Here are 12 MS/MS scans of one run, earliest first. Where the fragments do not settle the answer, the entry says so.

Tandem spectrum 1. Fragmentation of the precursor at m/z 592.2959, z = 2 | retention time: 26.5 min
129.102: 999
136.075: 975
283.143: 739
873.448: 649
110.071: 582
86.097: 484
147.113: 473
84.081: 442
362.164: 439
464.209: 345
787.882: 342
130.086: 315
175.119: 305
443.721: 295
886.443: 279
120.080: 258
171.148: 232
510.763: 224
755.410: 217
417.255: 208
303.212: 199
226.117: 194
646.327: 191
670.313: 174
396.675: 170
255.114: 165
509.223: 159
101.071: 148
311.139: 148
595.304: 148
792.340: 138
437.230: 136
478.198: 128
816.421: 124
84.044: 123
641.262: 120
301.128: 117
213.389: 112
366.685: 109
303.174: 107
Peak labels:
175.119 y1
303.212 y2
417.255 y3
646.327 y5
816.421 y7
873.448 y8
437.230 y8^2+
510.763 y9^2+
311.139 b2
283.143 a2
84.081 imm K-17
86.097 imm L/I
120.080 imm F
136.075 imm Y
Sequence: YFGGINN(+0.98)NKR
Certainty: 0.80
Lower-ranked matches: YFGGIN(+0.98)NNKR (0.10)

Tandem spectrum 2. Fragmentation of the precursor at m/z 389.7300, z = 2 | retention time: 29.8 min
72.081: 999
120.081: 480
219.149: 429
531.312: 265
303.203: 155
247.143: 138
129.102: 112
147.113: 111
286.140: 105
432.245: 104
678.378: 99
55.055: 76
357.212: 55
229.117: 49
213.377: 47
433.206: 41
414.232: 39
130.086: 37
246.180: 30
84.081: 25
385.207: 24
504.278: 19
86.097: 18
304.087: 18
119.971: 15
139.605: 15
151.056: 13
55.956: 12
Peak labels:
147.113 y1
246.180 y2
303.203 y3
432.245 y4
531.312 y5
678.378 y6
247.143 b2
129.102 y1-18
130.086 y1-17
414.232 y4-18
219.149 a2
229.117 int. VE
286.140 int. VEG
385.207 int. VEGV
433.206 int. FVEG
72.081 imm V
84.081 imm K-17
120.081 imm F
Sequence: VFVEGVK as its M+1 isotope
Certainty: 0.99
Lower-ranked matches: nothing close
PTMs: none; Calculated monoisotopic mass: 776.4432 Da; Matched intensity: 92%; Cleavages seen: 6 of 6; Residues the ladder does not order: none

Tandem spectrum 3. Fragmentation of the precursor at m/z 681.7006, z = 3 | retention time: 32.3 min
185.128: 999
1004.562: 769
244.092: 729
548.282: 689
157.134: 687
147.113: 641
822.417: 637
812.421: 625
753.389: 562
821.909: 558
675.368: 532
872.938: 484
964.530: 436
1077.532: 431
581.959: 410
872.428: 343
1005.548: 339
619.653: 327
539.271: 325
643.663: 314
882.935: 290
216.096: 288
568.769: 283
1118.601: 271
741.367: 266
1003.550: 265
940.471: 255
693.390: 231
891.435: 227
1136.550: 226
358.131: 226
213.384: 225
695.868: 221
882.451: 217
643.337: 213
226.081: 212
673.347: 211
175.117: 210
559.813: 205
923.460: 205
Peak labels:
147.113 y1
675.368 y6
812.421 y7
940.471 y8
1077.532 y9
539.271 y9^2+
695.868 y12^2+
753.389 y13^2+
821.909 y14^2+
872.428 y15^2+
581.959 y15^3+
619.653 y16^3+
185.128 b2
964.530 b9
741.367 b13^2+
891.435 b16^2+
923.460 y8-17
882.451 b16-18^2+
882.935 b16-17^2+
157.134 a2
822.417 y14^2+ M+1
Sequence: LALTHDTLVHQHDVNSIK as its M+2 isotope
Certainty: 0.99
Lower-ranked matches: nothing close
PTMs: none; Calculated monoisotopic mass: 2040.0752 Da; Matched intensity: 59%; Cleavages seen: 12 of 17; Residues the ladder does not order: L1-A2, T7-V9, V14-S16

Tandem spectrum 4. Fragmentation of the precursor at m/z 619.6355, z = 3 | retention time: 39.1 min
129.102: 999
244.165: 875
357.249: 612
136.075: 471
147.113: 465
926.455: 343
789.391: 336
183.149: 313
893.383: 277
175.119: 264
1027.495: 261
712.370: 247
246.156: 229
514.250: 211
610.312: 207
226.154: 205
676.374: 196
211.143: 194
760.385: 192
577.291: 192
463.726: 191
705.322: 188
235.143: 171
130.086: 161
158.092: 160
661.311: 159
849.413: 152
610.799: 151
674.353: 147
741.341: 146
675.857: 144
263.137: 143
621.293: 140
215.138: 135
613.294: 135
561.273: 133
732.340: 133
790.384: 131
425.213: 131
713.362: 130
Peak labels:
147.113 y1
244.165 y2
893.383 y8
613.294 b5
712.370 b6
849.413 b7
425.213 b7^2+
705.322 b12^2+
129.102 y1-18
130.086 y1-17
226.154 y2-18
732.340 b13-17^2+
136.075 imm Y
Sequence: KGTYYVHLSDMNAMPK as its M+2 isotope
Certainty: 0.90
Lower-ranked matches: nothing close
PTMs: none; Calculated monoisotopic mass: 1853.8804 Da; Matched intensity: 44%; Cleavages seen: 7 of 15; Residues the ladder does not order: K1-Y5, S9-N12, A13-M14

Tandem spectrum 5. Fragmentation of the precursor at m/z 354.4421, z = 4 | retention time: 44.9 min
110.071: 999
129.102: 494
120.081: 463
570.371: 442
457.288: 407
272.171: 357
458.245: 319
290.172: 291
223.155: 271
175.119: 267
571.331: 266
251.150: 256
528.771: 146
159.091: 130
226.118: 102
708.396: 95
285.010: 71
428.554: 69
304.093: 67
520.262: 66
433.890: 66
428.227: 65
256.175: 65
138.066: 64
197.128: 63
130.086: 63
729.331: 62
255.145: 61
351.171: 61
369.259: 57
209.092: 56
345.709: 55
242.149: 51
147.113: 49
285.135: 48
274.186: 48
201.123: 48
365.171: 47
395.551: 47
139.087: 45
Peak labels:
175.119 y1
272.171 y2
458.245 y3
571.331 y4
708.396 y5
428.227 y6^2+
528.771 y8^2+
395.551 y9^3+
433.890 y10^3+
255.145 y2-17
520.262 y8-17^2+
201.123 a2
223.155 int. HI-28
251.150 int. HI
285.135 int. FH
110.071 imm H
120.081 imm F
159.091 imm W
Sequence: LDKNSFHIWPR as its M+2 isotope
Certainty: 0.99
Lower-ranked matches: nothing close
PTMs: none; Calculated monoisotopic mass: 1411.7361 Da; Matched intensity: 59%; Cleavages seen: 9 of 10; Residues the ladder does not order: N4-S5

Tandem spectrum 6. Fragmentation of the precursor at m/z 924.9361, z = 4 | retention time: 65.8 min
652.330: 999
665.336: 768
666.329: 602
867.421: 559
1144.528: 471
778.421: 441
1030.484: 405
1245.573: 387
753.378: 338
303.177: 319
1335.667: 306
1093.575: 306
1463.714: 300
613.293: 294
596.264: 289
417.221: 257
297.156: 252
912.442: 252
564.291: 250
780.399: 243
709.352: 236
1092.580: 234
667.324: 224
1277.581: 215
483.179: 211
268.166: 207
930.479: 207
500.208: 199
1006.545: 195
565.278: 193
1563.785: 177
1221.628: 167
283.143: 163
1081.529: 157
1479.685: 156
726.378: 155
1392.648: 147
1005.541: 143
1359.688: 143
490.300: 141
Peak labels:
652.330 y6
753.378 y7
867.421 y8
1030.484 y9
1144.528 y10
1245.573 y11
1392.648 y12
1479.685 y13
268.166 b3
Sequence: LPGLGSASGFGGEKEDKEFYFSFTNYNTPGSTYK as its M+1 isotope
Certainty: 0.90
Lower-ranked matches: nothing close
PTMs: none; Calculated monoisotopic mass: 3694.7104 Da; Matched intensity: 31%; Cleavages seen: 9 of 33; Residues the ladder does not order: L1-G3, L4-F21, P29-K34

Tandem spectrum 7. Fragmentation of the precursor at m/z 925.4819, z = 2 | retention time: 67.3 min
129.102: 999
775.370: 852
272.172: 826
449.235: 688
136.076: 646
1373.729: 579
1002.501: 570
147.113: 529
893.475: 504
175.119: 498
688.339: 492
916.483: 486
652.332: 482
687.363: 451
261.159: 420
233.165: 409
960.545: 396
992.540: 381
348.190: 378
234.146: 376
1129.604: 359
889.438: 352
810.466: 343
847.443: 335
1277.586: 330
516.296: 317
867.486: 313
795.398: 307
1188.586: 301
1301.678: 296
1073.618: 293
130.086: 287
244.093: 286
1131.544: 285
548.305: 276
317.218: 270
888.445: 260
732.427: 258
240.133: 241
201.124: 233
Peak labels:
147.113 y1
234.146 y2
348.190 y3
449.235 y4
548.305 y5
732.427 y7
847.443 y8
960.545 y9
1073.618 y10
889.438 b7
1188.586 b10
1301.678 b11
129.102 y1-18
130.086 y1-17
240.133 b2-18
916.483 precursor-17^2+
Sequence: KENEFQLIDALVTNSK as its M+1 isotope
Certainty: 0.90
Lower-ranked matches: nothing close
PTMs: none; Calculated monoisotopic mass: 1847.9629 Da; Matched intensity: 38%; Cleavages seen: 10 of 15; Residues the ladder does not order: K1-Q6

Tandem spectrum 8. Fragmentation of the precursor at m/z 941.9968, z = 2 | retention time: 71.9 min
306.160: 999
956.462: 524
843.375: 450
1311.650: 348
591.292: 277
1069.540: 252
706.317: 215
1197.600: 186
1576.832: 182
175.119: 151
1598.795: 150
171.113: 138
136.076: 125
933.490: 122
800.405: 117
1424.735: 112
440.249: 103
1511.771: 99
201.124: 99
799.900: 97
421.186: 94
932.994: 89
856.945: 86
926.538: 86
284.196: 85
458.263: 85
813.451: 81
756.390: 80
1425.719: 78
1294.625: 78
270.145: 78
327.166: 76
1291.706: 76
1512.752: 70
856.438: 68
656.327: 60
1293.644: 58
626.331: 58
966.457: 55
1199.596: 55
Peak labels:
175.119 y1
306.160 y2
421.186 y3
591.292 y5
706.317 y6
843.375 y7
956.462 y8
1069.540 y9
1197.600 y10
1311.650 y11
656.327 y11^2+
1424.735 y12
1511.771 y13
756.390 y13^2+
1598.795 y14
799.900 y14^2+
856.438 y15^2+
171.113 b2
284.196 b3
458.263 b5
813.451 b8
926.538 b9
1291.706 b12
1576.832 b15
1293.644 y11-18
1294.625 y11-17
440.249 b5-18
932.994 precursor-17^2+
201.124 int. IS
800.405 y14^2+ M+1
856.945 y15^2+ M+1
933.490 precursor-17^2+ M+1
Sequence: VAISSLNQIIHDAVDMR as its M+1 isotope
Certainty: 0.99
Lower-ranked matches: nothing close
PTMs: none; Calculated monoisotopic mass: 1880.9778 Da; Matched intensity: 90%; Cleavages seen: 14 of 16; Residues the ladder does not order: V1-A2, A13-V14

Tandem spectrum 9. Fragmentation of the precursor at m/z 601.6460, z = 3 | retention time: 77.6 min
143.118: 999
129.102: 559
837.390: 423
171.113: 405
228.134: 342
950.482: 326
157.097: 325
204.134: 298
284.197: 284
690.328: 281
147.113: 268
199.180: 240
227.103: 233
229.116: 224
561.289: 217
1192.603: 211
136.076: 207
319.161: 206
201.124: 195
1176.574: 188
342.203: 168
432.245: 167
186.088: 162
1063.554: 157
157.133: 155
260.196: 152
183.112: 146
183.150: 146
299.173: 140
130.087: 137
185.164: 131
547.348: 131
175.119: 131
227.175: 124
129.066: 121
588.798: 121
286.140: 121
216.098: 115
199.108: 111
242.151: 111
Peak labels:
147.113 y1
204.134 y2
319.161 y3
432.245 y4
561.289 y5
690.328 y6
837.390 y7
950.482 y8
1176.574 y10
588.798 y10^2+
171.113 b2
284.197 b3
129.102 y1-18
130.087 y1-17
143.118 a2
199.108 int. PE-28
199.180 int. IL-28
201.124 int. LD-28
227.103 int. PE
227.175 int. IL
229.116 int. LD
286.140 int. LDG
342.203 int. LLD
Sequence: GILLDNPELFEELDGK as its M+1 isotope
Certainty: 0.98
Lower-ranked matches: nothing close
PTMs: none; Calculated monoisotopic mass: 1800.9145 Da; Matched intensity: 69%; Cleavages seen: 11 of 15; Residues the ladder does not order: G1-I2, L4-N6, P7-E8

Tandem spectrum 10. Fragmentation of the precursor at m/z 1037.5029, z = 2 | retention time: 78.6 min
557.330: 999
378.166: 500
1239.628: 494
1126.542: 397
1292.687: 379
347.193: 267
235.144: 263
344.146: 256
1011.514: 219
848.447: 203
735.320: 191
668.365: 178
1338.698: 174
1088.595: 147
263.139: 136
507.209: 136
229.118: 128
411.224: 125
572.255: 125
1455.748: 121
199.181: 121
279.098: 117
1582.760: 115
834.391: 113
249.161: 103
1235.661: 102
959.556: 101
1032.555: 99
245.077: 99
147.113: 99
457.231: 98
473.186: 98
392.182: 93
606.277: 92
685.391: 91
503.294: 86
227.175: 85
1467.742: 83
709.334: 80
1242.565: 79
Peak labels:
147.113 y1
347.193 y3
557.330 y5
685.391 y6
848.447 y7
1011.514 y8
1126.542 y9
1239.628 y10
1338.698 y11
1467.742 y12
1582.760 y13
263.139 b2
378.166 b3
606.277 b5
735.320 b6
834.391 b7
668.365 y6-17
235.144 a2
229.118 int. DL
245.077 int. DE
279.098 int. YD
344.146 int. DLD
392.182 int. YDL
411.224 int. PIAE
457.231 int. LDEV
473.186 int. DLDE
507.209 int. YDLD
Sequence: VYDLDEVLDYYQPIAEK as its M+1 isotope
Certainty: 0.99
Lower-ranked matches: nothing close
PTMs: none; Calculated monoisotopic mass: 2071.9990 Da; Matched intensity: 78%; Cleavages seen: 13 of 16; Residues the ladder does not order: V1-Y2, P13-I14, A15-E16

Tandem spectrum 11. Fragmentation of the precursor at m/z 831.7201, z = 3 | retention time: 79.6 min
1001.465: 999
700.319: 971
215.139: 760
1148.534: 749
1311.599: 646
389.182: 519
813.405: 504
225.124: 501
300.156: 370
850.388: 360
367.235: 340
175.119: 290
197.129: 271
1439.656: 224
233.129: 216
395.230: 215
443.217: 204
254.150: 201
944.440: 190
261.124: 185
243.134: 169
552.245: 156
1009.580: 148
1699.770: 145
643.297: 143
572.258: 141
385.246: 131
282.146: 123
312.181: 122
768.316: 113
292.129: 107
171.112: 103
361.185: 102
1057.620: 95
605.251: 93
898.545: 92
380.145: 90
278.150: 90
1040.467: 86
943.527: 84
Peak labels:
175.119 y1
312.181 y2
443.217 y3
572.258 y4
643.297 y5
700.319 y6
813.405 y7
944.440 y8
1001.465 y9
1148.534 y10
1311.599 y11
1439.656 y12
1699.770 y14
850.388 y14^2+
243.134 b2
300.156 b3
225.124 b2-18
282.146 b3-18
395.230 b4-18
215.139 a2
171.112 int. LG
233.129 int. PY-28
261.124 int. PY
292.129 int. YQ
380.145 int. YTD
389.182 int. PYQ
552.245 int. PYQY
Sequence: ELGLYTDPYQYFGMLGAEMHR as its M+2 isotope
Certainty: 0.99
Lower-ranked matches: nothing close
PTMs: none; Calculated monoisotopic mass: 2490.1348 Da; Matched intensity: 83%; Cleavages seen: 15 of 20; Residues the ladder does not order: E1-L2, L4-D7, P8-Y9

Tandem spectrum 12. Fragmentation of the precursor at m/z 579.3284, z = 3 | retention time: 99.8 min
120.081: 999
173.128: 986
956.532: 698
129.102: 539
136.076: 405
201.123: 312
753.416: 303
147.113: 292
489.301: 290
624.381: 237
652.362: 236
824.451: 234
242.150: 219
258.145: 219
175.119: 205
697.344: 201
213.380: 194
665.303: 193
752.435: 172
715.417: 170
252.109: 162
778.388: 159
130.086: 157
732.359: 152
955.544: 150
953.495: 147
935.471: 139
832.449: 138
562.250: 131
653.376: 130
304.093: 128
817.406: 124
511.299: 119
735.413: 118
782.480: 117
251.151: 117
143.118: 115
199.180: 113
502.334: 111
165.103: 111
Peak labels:
147.113 y1
489.301 y5
652.362 y6
753.416 y7
824.451 y8
953.495 y9
242.150 b2
782.480 b7
129.102 y1-18
130.086 y1-17
136.076 imm Y
Sequence: LQIKDAIEATYGVSVK as its M+1 isotope
Certainty: 0.90
Lower-ranked matches: nothing close
PTMs: none; Calculated monoisotopic mass: 1733.9564 Da; Matched intensity: 30%; Cleavages seen: 7 of 15; Residues the ladder does not order: L1-Q2, I3-I7, G12-V15

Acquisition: Derived from Maribacter sp. MAR_2009_72. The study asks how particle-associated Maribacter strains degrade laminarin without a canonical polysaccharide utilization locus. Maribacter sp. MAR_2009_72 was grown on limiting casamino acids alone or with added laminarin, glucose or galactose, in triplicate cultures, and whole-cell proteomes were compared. Sample details: strain: MAR_2009_72 (DSM 29384); material: cells; medium: HaHa_100V with 0.3 g/L casamino acids; treatment: galactose; dose: 2 g/L; time: harvest at OD600 0.25. Proteins were digested with trypsin. Instrument: Q Exactive HF, HCD.